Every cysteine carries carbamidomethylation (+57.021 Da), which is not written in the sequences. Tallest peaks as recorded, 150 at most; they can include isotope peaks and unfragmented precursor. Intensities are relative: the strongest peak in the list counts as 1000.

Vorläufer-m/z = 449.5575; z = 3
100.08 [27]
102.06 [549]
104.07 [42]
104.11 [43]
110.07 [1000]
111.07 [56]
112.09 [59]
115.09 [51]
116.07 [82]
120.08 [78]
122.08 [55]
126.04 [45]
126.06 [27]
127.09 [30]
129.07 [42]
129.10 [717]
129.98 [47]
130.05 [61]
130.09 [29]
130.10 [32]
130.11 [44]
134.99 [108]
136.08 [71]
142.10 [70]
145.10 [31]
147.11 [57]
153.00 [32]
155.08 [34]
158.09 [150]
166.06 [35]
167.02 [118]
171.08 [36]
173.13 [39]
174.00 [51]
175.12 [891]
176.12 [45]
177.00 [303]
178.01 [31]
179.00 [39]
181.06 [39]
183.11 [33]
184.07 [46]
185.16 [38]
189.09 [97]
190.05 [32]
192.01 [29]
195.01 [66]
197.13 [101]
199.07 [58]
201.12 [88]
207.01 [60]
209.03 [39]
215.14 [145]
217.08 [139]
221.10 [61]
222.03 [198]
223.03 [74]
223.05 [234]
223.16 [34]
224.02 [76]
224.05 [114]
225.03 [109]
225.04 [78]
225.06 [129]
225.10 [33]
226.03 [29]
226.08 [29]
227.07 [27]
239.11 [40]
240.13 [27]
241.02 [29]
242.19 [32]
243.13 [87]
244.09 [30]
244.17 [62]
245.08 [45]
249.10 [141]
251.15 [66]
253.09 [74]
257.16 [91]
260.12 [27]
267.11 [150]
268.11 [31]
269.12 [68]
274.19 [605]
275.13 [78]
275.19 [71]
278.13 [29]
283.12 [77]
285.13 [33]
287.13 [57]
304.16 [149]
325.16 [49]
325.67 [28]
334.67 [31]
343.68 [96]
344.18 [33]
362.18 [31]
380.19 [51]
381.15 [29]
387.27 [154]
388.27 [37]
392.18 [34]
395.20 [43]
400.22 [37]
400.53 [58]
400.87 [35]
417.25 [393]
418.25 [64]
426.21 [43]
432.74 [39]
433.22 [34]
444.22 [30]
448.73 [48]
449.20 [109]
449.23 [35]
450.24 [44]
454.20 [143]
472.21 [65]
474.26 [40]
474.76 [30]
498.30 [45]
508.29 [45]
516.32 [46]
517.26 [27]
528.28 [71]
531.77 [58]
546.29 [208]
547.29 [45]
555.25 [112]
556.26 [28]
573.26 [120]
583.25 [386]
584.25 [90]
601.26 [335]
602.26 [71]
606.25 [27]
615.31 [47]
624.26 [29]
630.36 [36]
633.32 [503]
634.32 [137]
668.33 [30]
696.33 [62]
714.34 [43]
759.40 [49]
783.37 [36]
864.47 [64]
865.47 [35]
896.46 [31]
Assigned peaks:
  102.06 a1
  112.09 immonium R-NH3
  158.09 y1-NH3
  175.12 y1
  176.12 y1 M+1
  287.13 y2-NH3
  304.16 y2
  325.16 b3-H2O
  392.18 b7-H2O++
  400.22 y3-NH3
  417.25 y3
  418.25 y3 M+1
  444.22 a4
  454.20 b4-H2O
  472.21 b4
  528.28 y4-H2O
  546.29 y4
  573.26 a5
  583.25 b5-H2O
  584.25 b5-H2O M+1
  601.26 b5
  602.26 b5 M+1
  615.31 y5-H2O
  633.32 y5
  634.32 y5 M+1
  696.33 b6-H2O
  714.34 b6
  783.37 b7-H2O
Top candidate: EGREEISELER, probability 99%
Share of listed intensity explained: 34% | Cleavages seen: 7 of 10 | Observed mass: 1345.651 Da | Order not fixed by the main ion series: E1-E4
Probable second peptide in the scan: LKEHLEDEVDHHENEIVR, 5+, precursor 449.02. Ions: b2 242.19, y2 274.19, y3 387.27, b4 508.29, y4 516.32, y5 630.36, y6 759.40, y7 896.46

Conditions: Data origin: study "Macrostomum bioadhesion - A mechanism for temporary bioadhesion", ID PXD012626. Origin (species): Macrostomum lignano. Enzymatic digestion was performed using trypsin. Acquisition details: instrument Q Exactive, fragmentation HCD.